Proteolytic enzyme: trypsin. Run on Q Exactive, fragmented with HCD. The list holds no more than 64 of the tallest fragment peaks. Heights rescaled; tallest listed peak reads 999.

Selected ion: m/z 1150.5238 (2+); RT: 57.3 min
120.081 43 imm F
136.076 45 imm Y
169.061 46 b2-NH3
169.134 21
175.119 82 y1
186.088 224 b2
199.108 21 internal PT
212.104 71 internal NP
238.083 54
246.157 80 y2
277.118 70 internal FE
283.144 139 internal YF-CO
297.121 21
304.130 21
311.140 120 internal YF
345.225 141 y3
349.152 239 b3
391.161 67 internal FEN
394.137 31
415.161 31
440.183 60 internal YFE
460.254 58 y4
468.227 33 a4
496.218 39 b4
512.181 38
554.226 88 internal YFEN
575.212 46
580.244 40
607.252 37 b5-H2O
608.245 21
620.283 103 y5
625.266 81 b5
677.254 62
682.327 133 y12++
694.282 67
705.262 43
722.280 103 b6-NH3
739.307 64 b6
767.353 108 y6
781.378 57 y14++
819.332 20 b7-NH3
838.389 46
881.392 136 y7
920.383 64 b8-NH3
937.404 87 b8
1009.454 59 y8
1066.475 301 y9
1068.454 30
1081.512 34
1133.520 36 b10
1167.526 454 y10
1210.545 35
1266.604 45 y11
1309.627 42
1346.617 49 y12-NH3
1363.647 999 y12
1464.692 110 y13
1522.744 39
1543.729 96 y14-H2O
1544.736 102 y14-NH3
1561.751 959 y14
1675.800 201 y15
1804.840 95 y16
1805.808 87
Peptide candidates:
#1 GQYFENPTPVTGQNFC[+57.0215]DVAR [firm]
Elemental formula: C100H146N28O33S
Theoretical neutral mass: 2299.0328 Da
Mass error: +0.1 ppm
Explained intensity: 88%
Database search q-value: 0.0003